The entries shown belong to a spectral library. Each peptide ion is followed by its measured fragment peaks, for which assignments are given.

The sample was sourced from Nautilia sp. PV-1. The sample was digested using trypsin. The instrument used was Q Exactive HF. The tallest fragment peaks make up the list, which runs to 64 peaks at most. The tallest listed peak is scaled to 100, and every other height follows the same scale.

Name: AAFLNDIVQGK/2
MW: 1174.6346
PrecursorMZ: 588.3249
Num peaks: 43
115.087 14 a2+
120.081 100 Imm-F
129.102 5 y1-H2O+
131.118 11
136.075 4
143.081 11 b2+
147.112 3 y1+
175.118 11
191.117 3
204.134 21 y2+
208.097 3
218.532 2
225.123 10
228.134 7 LN internal
230.077 2 ND internal
233.164 33 FL-CO internal
242.149 27
245.128 16
261.159 8 FL internal
290.149 33 b3+
303.326 9
314.181 9 y3-H2O+
315.165 18 y3-NH3+
332.192 25 y3+
343.160 23 LND internal
431.261 24 y4+
442.230 11 NDIV internal
456.245 2 LNDI internal
490.228 4 FLND internal
544.344 15 y5+
579.360 9
607.024 3
615.271 3 b6-NH3+
659.370 15 y6+
708.401 11
756.387 9 y7-NH3+
773.412 57 y7+
821.484 21
869.468 3 y8-NH3+
886.496 24 y8+
934.570 33
1033.567 11 y9+
1062.635 3
Match confidence: firm

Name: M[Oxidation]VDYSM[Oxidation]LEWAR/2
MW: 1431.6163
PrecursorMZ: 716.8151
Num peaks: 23
111.495 7
119.425 8
129.102 9
136.075 15 Imm-Y
155.118 24
175.118 8 y1+
186.123 26
219.116 100 a2+
247.110 13 b2+
362.137 29 b3+
386.154 9
432.234 13 y3+
561.274 10 y4+
674.358 13 y5+
707.206 9
844.425 15 y7-CH4SO+
874.421 8
908.425 14 y7+
985.565 9
1071.487 15 y8+
1122.520 71 y9-CH4SO+
1186.515 38 y9+
1285.566 9
Match confidence: firm

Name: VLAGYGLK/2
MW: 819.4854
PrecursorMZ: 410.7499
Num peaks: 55
110.071 2
120.081 4
129.102 11 y1-H2O+
130.086 7 y1-NH3+
136.075 12 Imm-Y
143.117 3 GL-CO internal
147.113 15 y1+
157.134 2 LA-CO internal
171.113 2 GL internal
175.119 2
183.113 11
185.128 3 LA internal
185.165 78 a2+
197.128 3
201.123 13
207.112 2
211.107 2
213.159 20 b2+
214.644 2
214.657 5
221.091 3 GY internal
229.118 1
235.108 2
242.186 2 y2-H2O+
260.196 15 y2+
278.113 7 GYG internal
289.154 2
292.129 2 AGY internal
299.171 3
304.129 2
310.176 2
317.218 22 y3+
321.155 4
334.175 4 YGL internal
349.150 15 AGYG internal
360.190 5
363.202 4
377.216 2
391.196 3 GYGL internal
416.228 2
417.212 6
423.259 5
434.239 21
462.234 7
476.261 1
480.280 11 y4+
494.296 11
537.302 22 y5+
545.306 2
547.322 3
590.328 4
591.289 4
593.365 7
608.338 100 y6+
721.422 32 y7+
Match confidence: firm

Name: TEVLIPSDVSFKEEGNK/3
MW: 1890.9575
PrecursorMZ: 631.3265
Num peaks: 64
129.102 7 y1-H2O+
140.070 7
147.113 3 y1+
157.097 3 PS-CO internal
168.065 6
170.045 2
185.092 9 PS internal
185.165 11 VL-CO internal
187.071 2 EG internal
199.180 8 LI-CO internal
203.102 43 a2+
213.160 23 VL internal
214.145 8
227.175 3 LI internal
229.118 2 EV internal
231.097 69 b2+
282.108 3 PSD-H2O internal
300.118 14 PSD internal
312.155 2 b3-H2O+
318.177 4 y3+
324.191 1 EVL-H2O internal
326.244 2 VLI internal
330.165 28 b3+
342.202 2 EVL internal
371.191 7
399.187 6 PSDV internal
415.254 3 a4+
425.239 1 b4-H2O+
443.249 8 b4+
447.219 4 y4+
469.733 1 y8++
486.220 2 PSDVS internal
519.264 3 y9++
538.324 2 b5-H2O+
576.262 4 y5+
576.780 3 y10++
577.275 3
620.295 7 y11++
651.305 2
659.815 5 y12-H2O++
660.314 8 y12-NH3++
668.821 100 y12++
704.358 6 y6+
716.357 2 y13-H2O++
725.363 14 y13++
761.382 3
782.412 2
836.450 3
851.426 7 y7+
890.424 2
920.448 2 y8-H2O+
921.434 2 y8-NH3+
922.424 2
938.456 18 y8+
1019.463 3
1020.492 2 y9-NH3+
1037.519 7 y9+
1076.488 2
1152.553 6 y10+
1190.532 2
1191.527 3
1239.583 11 y11+
1319.612 2 y12-NH3+
1336.637 26 y12+
Match confidence: firm